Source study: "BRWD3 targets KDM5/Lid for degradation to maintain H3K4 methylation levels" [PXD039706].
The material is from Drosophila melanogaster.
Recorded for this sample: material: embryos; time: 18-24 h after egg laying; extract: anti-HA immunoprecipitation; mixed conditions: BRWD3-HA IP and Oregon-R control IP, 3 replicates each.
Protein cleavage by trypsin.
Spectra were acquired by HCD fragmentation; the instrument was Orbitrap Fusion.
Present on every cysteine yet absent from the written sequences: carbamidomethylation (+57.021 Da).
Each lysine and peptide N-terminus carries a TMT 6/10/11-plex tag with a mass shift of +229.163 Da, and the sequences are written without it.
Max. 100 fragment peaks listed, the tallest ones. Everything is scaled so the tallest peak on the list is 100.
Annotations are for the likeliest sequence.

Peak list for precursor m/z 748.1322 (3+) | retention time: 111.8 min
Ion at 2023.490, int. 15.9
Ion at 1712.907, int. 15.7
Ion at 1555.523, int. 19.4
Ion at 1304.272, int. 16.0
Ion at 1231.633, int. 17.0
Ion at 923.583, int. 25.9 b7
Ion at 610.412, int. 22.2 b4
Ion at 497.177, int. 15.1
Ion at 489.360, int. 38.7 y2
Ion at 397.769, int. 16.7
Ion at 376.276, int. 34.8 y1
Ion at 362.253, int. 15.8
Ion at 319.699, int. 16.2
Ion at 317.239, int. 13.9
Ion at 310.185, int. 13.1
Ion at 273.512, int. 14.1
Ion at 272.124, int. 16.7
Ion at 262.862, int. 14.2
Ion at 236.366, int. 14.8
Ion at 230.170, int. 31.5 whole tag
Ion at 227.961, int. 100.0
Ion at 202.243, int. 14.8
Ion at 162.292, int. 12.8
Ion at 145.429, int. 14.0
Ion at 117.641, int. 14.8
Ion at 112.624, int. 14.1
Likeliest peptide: APLVLAELLFTENIIK - 0.90
Modified residues: only the fixed ones
Chemical formula: C101[13C]8H182N20[15N]2O27
Theoretical neutral mass: 2241.3754 Da
Mass error: -0.3 ppm
Intensity explained: 27%
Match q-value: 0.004
Protein's organism: Drosophila melanogaster
Neutral mass: 2241.375 Da